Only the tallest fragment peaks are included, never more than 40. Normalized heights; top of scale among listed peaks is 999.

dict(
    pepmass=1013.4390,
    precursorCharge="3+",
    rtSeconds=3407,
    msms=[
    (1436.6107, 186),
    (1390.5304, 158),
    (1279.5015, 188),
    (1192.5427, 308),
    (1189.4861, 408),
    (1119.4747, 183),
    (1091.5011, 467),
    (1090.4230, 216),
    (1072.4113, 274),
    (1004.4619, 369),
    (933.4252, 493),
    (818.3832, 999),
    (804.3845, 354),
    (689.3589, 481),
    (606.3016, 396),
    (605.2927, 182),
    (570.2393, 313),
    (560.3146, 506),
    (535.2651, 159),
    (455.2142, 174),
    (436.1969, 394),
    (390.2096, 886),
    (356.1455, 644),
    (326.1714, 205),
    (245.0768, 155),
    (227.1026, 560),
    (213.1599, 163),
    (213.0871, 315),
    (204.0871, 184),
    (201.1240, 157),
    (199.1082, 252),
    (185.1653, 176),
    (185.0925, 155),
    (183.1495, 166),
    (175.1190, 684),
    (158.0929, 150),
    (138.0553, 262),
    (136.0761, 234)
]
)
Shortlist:
#1 DC(+57.02)QDHSFSIVIETVQC(+57.02)ADDPDAVC(+57.02)TR - fairly high
Modified residues: carbamidomethylation on C2, carbamidomethylation on C16 and carbamidomethylation on C24; Elemental formula: C123H192N36O48S3; Calculated monoisotopic mass: 3037.2852 Da; Precursor error: +3.3 ppm; From protein: von Willebrand factor (VWF, A0A9L0R734); Protein positions: 532-557; Observed mass: 3037.295 Da; Order not shown by the fragments: D1-I9, I11-Q15, A17-D19, P20-D21, C24-T25
Ion assignments:
175.1190	y1
436.1969	y3
535.2651	y4
606.3016	y5
818.3832	y7
1119.4747	y10
1279.5015	y11
1090.4230	b9
1189.4861	b10
158.0929	y1-NH3
1390.5304	y12-NH3
1072.4113	b9-H2O

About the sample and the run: The sample was taken from Equus caballus. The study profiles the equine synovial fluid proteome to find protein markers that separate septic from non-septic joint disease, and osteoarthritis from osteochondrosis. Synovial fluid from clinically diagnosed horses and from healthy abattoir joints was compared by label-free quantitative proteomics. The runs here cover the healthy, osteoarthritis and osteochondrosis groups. The sample: material: synovial fluid; health: healthy; collection: post mortem, abattoir; extract: ProteoMiner low-abundance protein enrichment, on-bead tryptic digest. Protease: trypsin. Acquired on Q Exactive.